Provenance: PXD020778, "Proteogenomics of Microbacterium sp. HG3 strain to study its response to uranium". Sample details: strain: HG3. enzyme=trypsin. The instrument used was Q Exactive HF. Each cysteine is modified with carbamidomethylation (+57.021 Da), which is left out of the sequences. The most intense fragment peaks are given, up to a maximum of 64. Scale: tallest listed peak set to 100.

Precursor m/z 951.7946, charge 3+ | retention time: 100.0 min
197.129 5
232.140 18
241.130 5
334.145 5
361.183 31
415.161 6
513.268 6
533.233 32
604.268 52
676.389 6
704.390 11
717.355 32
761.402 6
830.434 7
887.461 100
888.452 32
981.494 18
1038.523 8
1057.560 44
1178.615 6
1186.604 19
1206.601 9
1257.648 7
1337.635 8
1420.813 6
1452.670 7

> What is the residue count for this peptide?
28 amino acid residues.

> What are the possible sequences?
TRFWLGGYGPAMDGSAEGIGLLAGDEGR
ID confidence: 99%

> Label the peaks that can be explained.
232.140 is y2, 241.130 is b2-NH3, 361.183 is y3, 533.233 is y5, 604.268 is y6, 676.389 is a5, 704.390 is b5, 717.355 is y7, 761.402 is b6, 830.434 is y8, 887.461 is y9, 981.494 is b8, 1038.523 is b9, 1057.560 is y11, 1178.615 is a11, 1186.604 is y12, 1206.601 is b11, 1257.648 is y13, 1337.635 is b12, 1452.670 is b13